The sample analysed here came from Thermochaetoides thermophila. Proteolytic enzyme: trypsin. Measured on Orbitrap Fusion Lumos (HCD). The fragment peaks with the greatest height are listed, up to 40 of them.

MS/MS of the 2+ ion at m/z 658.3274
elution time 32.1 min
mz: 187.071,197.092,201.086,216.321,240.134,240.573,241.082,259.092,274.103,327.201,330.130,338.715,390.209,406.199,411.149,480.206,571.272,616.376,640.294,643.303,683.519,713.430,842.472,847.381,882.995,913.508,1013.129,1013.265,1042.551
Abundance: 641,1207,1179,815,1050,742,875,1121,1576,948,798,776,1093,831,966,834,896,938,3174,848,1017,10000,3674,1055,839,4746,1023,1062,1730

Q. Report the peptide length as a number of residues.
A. Length: 13 residues.

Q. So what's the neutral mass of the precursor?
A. 1314.640 Da [(m/z − 1.00728) × 2].

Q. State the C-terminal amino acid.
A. Arginine (R)

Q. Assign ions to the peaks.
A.
| m/z | ion |
|---|---|
| 390.209 | y4 |
| 616.376 | y6 +LL |
| 713.430 | y7 +P |
| 842.472 | y8 +E |
| 913.508 | y9 +A |
| 1042.551 | y10 +E |
| 274.103 | b3 +SGE |
| 187.071 | internal GE |
| 201.086 | internal EA |
| 241.082 | internal EE-H2O |
| 259.092 | internal EE |
| 330.130 | internal EEA |

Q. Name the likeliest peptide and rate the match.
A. SGEEAEPLLGGTR
How sure: almost certain, 99%

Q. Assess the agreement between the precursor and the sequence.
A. -1.0 ppm, based on a calculated m/z of 658.3281.

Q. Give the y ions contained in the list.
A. y4, y6, y7, y8, y9 and y10.

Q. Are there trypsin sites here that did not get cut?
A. No, none.